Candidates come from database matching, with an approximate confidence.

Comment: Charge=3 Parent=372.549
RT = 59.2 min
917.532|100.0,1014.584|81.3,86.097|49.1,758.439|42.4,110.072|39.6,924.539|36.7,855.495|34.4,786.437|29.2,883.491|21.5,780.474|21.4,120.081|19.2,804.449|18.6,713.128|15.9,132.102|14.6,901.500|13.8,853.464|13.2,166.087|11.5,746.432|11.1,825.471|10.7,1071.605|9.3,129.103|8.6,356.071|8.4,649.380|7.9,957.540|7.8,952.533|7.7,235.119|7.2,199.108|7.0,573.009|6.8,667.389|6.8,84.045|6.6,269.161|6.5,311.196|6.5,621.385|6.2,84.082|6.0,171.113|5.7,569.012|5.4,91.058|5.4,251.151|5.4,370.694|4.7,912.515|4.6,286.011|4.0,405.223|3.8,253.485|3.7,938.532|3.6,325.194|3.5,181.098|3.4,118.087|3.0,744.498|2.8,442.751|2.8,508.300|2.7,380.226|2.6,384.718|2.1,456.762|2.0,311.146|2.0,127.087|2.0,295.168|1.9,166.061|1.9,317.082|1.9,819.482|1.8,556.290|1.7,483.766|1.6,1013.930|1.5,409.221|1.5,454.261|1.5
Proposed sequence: TPHLRELHL
Probability: 0.99
Chemical formula: C50H82N16O13
Theoretical neutral mass: 1114.6247 Da
Intensity explained: 48%
Bond coverage: 6 of 8
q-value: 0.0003
Source protein: Decorin (DCN, P07585)
Taxon: Homo sapiens
Peak annotations: imm(E-H2O) = 84.045 | imm(L/I) = 86.097 | imm(H) = 110.072 | y1+ = 132.102 | a2+ = 171.113 | b2-H2O+ = 181.098 | b2+ = 199.108 | internal PH = 235.119 | y2-H2O+ = 251.151 | y2+ = 269.161 | y5-H2O++ = 325.194 | b8-H2O++ = 483.766 | y5-H2O+ = 649.380 | y5+ = 667.389 | internal PHLREL = 746.432 | y6+ = 780.474 | y7+ = 917.532 | y8+ = 1014.584

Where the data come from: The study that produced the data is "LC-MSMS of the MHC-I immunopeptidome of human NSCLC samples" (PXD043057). This sample is of Homo sapiens origin. Conditions of this sample: material: lung tumor tissue; clinical group: non-small cell lung carcinoma; extract: MHC class I immunoprecipitation (W6/32), eluted peptides. Which protease was used? None; the peptides were measured undigested. Analysis was carried out on orbitrap.